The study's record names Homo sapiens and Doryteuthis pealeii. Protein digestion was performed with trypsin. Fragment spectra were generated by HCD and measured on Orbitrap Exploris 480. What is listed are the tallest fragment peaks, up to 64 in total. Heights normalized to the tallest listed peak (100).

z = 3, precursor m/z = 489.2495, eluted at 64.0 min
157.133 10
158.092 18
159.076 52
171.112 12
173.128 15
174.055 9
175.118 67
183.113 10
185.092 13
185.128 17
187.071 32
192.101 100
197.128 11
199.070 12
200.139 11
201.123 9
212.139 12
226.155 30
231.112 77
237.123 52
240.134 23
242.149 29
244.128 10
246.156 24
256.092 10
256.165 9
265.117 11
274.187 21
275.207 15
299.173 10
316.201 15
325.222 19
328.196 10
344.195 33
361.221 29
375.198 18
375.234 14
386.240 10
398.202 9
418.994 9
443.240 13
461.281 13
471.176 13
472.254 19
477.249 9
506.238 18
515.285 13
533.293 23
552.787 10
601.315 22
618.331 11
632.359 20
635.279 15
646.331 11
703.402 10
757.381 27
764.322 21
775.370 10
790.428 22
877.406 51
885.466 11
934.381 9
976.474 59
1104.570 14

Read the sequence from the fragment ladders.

The precursor at m/z 489.2495, charge 3+, has a neutral mass of 1464.727 Da.

Beginning at water plus a proton (19.018), read the y ions from the C-terminus:
y1 175.118: +156.100 = R
y2 246.156: +71.038 = A
y3 375.198: +129.042 = E
y4 506.238: +131.040 = M
y5 635.279: +129.041 = E
y6 764.322: +129.043 = E
y7 877.406: +113.084 = L/I
y8 976.474: +99.068 = V
y9 1104.570: +128.096 = K
Gap from the last y ion to MH+: 361.16 = a gap, left open

These singly charged ions give only part of the sequence: [361.16]KVLEEMEAR. Any L could be I.

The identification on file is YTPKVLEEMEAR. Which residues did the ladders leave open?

361.16 Da is YTP, whose residues add up to 361.164.
Its calculated mass is 1464.728 Da, and the precursor gives 1464.727.

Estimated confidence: 0.99
Peak assignments:
m/z 158.092: y1-NH3
m/z 175.118: y1
m/z 237.123: a2
m/z 246.156: y2
m/z 265.117: b2
m/z 325.222: internal-PKV
m/z 375.198: y3
m/z 472.254: b4-H2O
m/z 506.238: y4
m/z 552.787: y9^2
m/z 601.315: y10^2
m/z 635.279: y5
m/z 764.322: y6
m/z 877.406: y7
m/z 976.474: y8
m/z 1104.570: y9